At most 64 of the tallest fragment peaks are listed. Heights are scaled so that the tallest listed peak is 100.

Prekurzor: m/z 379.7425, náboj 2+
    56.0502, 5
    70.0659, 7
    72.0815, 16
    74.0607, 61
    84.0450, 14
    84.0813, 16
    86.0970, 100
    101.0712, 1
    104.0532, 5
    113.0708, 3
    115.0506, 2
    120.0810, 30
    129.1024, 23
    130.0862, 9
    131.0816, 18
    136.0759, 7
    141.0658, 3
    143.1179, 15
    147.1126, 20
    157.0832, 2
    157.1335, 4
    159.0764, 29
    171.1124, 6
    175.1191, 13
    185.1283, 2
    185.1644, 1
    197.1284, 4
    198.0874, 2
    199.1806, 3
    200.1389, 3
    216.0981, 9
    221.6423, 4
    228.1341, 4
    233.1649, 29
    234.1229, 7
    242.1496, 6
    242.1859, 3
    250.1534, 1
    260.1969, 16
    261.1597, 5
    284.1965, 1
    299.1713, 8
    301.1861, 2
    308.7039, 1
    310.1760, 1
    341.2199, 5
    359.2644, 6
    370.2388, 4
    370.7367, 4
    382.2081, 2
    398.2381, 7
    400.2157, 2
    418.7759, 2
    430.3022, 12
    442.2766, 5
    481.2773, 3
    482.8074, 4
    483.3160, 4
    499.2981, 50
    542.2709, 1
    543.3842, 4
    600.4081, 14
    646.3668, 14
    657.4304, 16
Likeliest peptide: TGGLAVLK (confidence 65%); else TGGIAVLK (confidence 35%)
Ions assigned, assuming the first:
- Imm-V, 72.0815
- a1, 74.0607
- Imm-K-NH3, 84.0813
- Imm-L/I, 86.0970
- int. GG, 115.0506
- y1-H2O, 129.1024
- y1-NH3, 130.0862
- a2, 131.0816
- b2-H2O, 141.0658
- int. GL-CO, 143.1179
- y1, 147.1126
- int. LA-CO, 157.1335
- b2, 159.0764
- int. GL, 171.1124
- int. LA, 185.1283
- b3-H2O, 198.0874
- b3, 216.0981
- int. GGL, 228.1341
- int. GLA, 242.1496
- y2-H2O, 242.1859
- y2, 260.1969
- int. LAV, 284.1965
- int. GGLA, 299.1713
- int. GLAV, 341.2199
- y3, 359.2644
- precursor-H2O++, 370.7367
- b5-H2O, 382.2081
- b5, 400.2157
- y4, 430.3022
- b6-H2O, 481.2773
- y5, 543.3842
- y6, 600.4081
- y7, 657.4304

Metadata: The peptides come from proteins digested with trypsin.